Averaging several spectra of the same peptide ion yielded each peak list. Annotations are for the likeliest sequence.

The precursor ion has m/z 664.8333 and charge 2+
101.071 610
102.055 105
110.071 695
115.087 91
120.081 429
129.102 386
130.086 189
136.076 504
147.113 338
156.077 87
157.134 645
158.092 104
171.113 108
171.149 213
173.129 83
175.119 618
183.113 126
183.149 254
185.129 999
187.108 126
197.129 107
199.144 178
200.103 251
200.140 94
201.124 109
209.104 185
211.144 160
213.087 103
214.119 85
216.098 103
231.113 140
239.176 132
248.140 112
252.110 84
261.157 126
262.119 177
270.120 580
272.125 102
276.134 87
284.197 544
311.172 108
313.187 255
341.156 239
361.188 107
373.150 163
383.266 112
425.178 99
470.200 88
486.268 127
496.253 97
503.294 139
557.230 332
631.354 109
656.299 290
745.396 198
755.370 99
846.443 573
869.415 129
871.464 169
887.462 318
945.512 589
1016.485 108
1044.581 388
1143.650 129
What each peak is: imm Q 101.071; imm E 102.055; imm H 110.071; imm F 120.081; a2 157.134; b2 185.129; y2-H2O 252.110; y2 270.120; b3 313.187; y3 341.156; FNV internal 361.188; SEAH internal 425.178; y4 470.200; y5 557.230; y6 656.299; y7 755.370; y8 869.415; y9 1016.485
Putative peptide: IAQFNVVSEAHN
Assignment confidence: almost certain
Formula: C58H89N17O19
Matched intensity: 39%
From protein: ATP synthase subunit alpha (atpA, P0ABB0)
Protein positions: 16-27
Protein's organism: Escherichia coli

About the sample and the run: The origin of the sample is Escherichia coli. Fragmented by HCD.